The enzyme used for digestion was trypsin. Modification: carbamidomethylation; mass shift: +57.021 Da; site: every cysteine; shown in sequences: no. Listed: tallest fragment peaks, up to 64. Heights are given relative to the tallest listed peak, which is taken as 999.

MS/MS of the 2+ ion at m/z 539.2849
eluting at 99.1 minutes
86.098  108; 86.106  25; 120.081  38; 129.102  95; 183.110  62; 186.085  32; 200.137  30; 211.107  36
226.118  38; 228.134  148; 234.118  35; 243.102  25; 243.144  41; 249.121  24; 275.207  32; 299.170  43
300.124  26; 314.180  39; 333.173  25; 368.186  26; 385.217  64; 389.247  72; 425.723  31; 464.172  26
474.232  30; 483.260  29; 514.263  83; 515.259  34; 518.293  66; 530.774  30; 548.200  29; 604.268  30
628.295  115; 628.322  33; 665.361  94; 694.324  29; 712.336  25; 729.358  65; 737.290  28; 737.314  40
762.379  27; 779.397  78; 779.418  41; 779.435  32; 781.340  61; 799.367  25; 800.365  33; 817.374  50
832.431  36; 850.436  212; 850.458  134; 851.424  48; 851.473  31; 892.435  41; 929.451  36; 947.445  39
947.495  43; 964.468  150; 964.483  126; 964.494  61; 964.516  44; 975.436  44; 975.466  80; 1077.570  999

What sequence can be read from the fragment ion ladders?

Precursor m/z 539.2849 at 2+ works out to 1076.555 Da neutral mass.

Series: y; read from: C-terminus; start: water plus a proton (19.018):
y2 275.207: +256.189 = a gap consistent with K + K
y3 389.247: +114.040 = N
y4 518.293: +129.046 = E
y5 665.361: +147.068 = F
y6 779.397: +114.036 = N
y7 850.436: +71.039 = A
y8 964.483: +114.047 = N
From the last y ion to the whole peptide (MH+): 113.08 = L/I

b ions: N-terminus first, starting mass one proton (1.007):
b2 228.134: +227.127 = maybe A + R, or L/I + N, or Q + V; order not shown
b3 299.170: +71.036 = A

Partial sequence: LNANFEN{256.189}. I and L are not distinguished.

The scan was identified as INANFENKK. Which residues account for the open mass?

256.189: KK, 256.190 by calculation
Calculated mass 1076.561 Da; observed 1076.555 Da.

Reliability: almost certain
Labelled peaks: 275.207: y2, 389.247: y3, 518.293: y4, 665.361: y5, 779.397: y6, 850.436: y7, 425.723: y7 2+, 964.483: y8, 228.134: b2, 299.170: b3, 129.102: y1-H2O, 762.379: y6-NH3, 832.431: y7-H2O, 947.445: y8-NH3, 474.232: y8-NH3 2+, 211.107: b2-NH3, 200.137: a2, 530.774: precursor-NH3 2+, 1077.570: precursor, 86.098: L/I immonium, 120.081: F immonium